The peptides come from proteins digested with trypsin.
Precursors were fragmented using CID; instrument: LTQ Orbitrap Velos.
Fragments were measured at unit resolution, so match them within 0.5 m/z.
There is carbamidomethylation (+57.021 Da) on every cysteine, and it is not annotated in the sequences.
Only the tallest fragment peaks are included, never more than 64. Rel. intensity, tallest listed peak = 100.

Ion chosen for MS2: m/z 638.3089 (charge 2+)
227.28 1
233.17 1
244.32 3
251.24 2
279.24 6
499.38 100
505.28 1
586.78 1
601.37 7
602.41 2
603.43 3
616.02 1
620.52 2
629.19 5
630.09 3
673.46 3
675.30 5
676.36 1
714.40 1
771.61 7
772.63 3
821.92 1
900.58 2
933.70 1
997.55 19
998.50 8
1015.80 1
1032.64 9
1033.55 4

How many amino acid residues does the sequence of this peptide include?
11 residues.

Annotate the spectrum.
y2 244.32
a2 251.24
b2 279.24
y9^2 499.38
y5 601.37
y5 13C 602.41
b6 675.30
b6 13C 676.36
y7 771.61
y7 13C 772.63
y9 997.55
y9 13C 998.50
b9 1032.64
b9 13C 1033.55

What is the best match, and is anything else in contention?
YDPEGIEEVPK
Certainty: near certain
Other possibilities: none in contention

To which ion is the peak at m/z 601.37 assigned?
At m/z 601.37 the ion is y5, which denotes the last 5 residues (EEVPK), charge 1+.

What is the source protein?
Peptidyl-prolyl cis-trans isomerase (BHS09_18915, A0AAE6KWD1), residues 71 to 81; it is shared, with other genes numbering 1.

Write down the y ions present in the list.
y2, y5, y7 and y9.